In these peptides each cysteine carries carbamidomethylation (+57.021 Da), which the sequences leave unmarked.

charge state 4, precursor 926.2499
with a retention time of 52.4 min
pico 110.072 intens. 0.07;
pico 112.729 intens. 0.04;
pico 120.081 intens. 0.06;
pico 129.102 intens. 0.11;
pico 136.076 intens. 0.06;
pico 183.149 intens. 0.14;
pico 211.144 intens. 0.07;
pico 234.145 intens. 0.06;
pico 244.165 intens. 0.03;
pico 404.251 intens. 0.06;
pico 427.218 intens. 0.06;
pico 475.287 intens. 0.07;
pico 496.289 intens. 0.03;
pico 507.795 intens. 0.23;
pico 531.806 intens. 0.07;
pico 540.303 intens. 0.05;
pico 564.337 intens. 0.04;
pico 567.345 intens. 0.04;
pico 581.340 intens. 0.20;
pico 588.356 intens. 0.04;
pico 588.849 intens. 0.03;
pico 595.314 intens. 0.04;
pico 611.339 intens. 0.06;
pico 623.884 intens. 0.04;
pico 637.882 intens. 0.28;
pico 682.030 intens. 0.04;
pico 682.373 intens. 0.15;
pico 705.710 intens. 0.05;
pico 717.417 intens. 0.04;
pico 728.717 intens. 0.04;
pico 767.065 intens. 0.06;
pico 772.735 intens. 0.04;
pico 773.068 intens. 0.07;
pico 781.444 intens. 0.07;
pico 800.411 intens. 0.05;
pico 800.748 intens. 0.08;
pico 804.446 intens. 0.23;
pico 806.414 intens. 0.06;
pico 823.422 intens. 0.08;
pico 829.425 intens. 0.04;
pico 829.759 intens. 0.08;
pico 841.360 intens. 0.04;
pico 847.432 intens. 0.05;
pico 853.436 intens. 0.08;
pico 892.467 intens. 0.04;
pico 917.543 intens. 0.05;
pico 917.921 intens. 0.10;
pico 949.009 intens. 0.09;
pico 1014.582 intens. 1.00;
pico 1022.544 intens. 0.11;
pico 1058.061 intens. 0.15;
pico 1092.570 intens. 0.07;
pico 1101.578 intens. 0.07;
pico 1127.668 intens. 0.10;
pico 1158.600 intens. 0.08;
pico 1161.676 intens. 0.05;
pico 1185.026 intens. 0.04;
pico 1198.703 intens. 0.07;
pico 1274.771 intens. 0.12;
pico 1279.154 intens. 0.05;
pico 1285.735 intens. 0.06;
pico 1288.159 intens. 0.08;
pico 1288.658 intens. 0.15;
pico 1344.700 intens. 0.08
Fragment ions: 234.145: y2 +SK | 404.251: y4 +AV | 475.287: y5 +A | 717.417: y7 +EI | 804.446: y8 +S | 1014.582: y10 +PI | 507.795: y10(2+) | 1127.668: y11 +L | 564.337: y11(2+) | 1198.703: y12 +A | 1285.735: y13 +S | 496.289: b8(2+) | 531.806: b9(2+) +A | 1161.676: b10 +V | 581.340: b10(2+) | 637.882: b11(2+) +I | 892.467: b15(2+) | 595.314: b15(3+) | 949.009: b16(2+) +I | 1022.544: b17(2+) +F | 682.030: b17(3+) | 1058.061: b18(2+) +A | 705.710: b18(3+) | 1101.578: b19(2+) +S | 1158.600: b20(2+) +N | 772.735: b20(3+) | 806.414: b21(3+) +T | 1288.159: b23(2+) +SA | 1344.700: b24(2+) +L | 129.102: y1-H2O | 1092.570: b19-H2O(2+) | 1279.154: b23-H2O(2+) | 183.149: int. IP-CO | 211.144: int. IP | 427.218: int. PISE | 540.303: int. PISEI | 611.339: int. PISEIA | 110.072: imm. H | 120.081: imm. F | 773.068: b20(3+) 13C | 1288.658: b23(2+) 13C
Assignment: HRVLKEVEAVIPDHCIFASNTSALPISEIAAVSK
Match confidence: near certain
Mods: only the fixed ones; Formula: C164H269N45O50S; Intensity explained: 76%; Bonds covered: 19 of 33; From protein: Trifunctional enzyme subunit alpha, mitochondrial (HADHA, P40939); Protein positions: 456-489; Organism: Homo sapiens; Observed mass: 3700.970 Da

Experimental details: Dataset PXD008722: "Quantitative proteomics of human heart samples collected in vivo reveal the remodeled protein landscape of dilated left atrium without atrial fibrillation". Species: Homo sapiens. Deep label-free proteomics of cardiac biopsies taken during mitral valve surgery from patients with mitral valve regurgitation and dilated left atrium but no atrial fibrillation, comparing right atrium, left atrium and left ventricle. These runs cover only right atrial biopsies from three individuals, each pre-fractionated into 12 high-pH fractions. The peptides come from proteins digested with trypsin. The mass spectrometer used was Q Exactive, with HCD as the fragmentation method.